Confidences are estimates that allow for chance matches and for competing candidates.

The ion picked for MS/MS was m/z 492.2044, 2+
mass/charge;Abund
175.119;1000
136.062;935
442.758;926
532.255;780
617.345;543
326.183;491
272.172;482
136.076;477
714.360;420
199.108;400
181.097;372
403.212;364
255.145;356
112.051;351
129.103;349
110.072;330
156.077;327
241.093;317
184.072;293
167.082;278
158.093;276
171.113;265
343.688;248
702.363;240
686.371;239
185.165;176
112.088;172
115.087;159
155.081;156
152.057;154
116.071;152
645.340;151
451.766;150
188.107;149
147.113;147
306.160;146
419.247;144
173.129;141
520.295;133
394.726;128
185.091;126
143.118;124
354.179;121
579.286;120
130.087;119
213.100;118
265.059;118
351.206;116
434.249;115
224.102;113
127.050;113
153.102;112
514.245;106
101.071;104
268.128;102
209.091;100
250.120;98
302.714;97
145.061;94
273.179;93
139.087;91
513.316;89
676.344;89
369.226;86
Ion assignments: 112.09: imm. R-NH3 | 127.05: b2-H3PO4 | 158.09: y1-NH3 | 175.12: y1 | 184.07: b3-H3PO4 | 241.09: b4-H3PO4 | 255.15: y2-NH3 | 272.17: y2 | 354.18: b5-H3PO4 | 403.21: y3 | 514.25: y4-H2O | 532.26: y4 | 645.34: y5 | 702.36: y6
Proposed peptides:
1. GS[Phospho]GGIEMPR, 99%
Chemical formula: C36H63N12O16PS
Theoretical neutral mass: 982.3943 Da
Precursor error: -0.1 ppm
Share of listed intensity explained: 30%
Protein match: Uncharacterized protein (NCU09294, Q7S1I7)
Residues: 345-353
Order not fixed by the main ion series: G1-G3

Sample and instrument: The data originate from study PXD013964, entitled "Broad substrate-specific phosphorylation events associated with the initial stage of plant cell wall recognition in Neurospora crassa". The sample under study is from Neurospora crassa. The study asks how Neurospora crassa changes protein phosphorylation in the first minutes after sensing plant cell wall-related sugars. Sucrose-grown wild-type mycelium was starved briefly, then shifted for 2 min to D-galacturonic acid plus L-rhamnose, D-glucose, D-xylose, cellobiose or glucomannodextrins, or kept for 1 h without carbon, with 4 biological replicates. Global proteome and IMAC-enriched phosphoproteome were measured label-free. Experimental condition: strain: FGSC 2489; genotype: wild type; medium: Vogel's salts, pre-grown on 2% sucrose; treatment: D-galacturonic acid + L-rhamnose; dose: 1 mM each; time: 2 minute; extract: IMAC phosphopeptide enrichment. Protease: trypsin. The experiment used Q Exactive as its mass spectrometer.